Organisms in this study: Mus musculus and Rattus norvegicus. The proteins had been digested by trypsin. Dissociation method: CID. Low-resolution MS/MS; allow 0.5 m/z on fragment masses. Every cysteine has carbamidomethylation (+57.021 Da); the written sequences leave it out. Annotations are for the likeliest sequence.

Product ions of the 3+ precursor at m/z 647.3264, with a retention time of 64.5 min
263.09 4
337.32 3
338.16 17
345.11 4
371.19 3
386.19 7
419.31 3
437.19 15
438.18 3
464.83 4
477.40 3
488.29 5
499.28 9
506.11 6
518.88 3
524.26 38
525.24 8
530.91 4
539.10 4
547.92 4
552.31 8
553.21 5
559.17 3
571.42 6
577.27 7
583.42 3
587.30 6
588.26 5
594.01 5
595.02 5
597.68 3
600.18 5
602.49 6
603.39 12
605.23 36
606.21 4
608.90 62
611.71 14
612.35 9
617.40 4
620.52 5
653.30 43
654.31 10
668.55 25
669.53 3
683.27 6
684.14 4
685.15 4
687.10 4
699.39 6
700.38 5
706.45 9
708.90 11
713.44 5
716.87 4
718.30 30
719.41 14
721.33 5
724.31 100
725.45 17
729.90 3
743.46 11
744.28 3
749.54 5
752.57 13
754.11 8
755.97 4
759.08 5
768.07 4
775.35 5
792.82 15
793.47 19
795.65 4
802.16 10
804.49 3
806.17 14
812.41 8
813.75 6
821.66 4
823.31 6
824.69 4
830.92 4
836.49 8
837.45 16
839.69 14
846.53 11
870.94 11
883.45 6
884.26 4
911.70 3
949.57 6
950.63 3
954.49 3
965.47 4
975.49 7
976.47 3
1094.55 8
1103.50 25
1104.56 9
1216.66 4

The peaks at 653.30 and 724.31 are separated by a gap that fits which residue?
Peak-to-peak difference 71.01; matches alanine (A), residue mass 71.04.

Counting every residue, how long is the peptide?
Residue count: 16.

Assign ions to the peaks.
m/z 263.09: b2
m/z 338.16: y2
m/z 437.19: y3
m/z 438.18: y3 M+1
m/z 506.11: b4
m/z 524.26: y4
m/z 525.24: y4 M+1
m/z 587.30: b5-H2O
m/z 605.23: b5
m/z 606.21: b5 M+1
m/z 608.90: b10++
m/z 611.71: y10++
m/z 653.30: y5
m/z 654.31: y5 M+1
m/z 668.55: y11++
m/z 708.90: b12++ or y12-H2O++
m/z 718.30: b6
m/z 719.41: b6 M+1
m/z 724.31: y6
m/z 725.45: y6 M+1
m/z 743.46: b13-H2O++
m/z 752.57: b13++
m/z 775.35: y13++
m/z 792.82: b14-H2O++
m/z 802.16: b14++
m/z 837.45: y7
m/z 839.69: y14++
m/z 846.53: b7
m/z 883.45: b15++
m/z 965.47: y8
m/z 975.49: b8
m/z 976.47: b8 M+1
m/z 1094.55: y9
m/z 1103.50: b9
m/z 1104.56: b9 M+1
m/z 1216.66: b10

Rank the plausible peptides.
{"YVQDVLQEQLAESVYR": "99%"}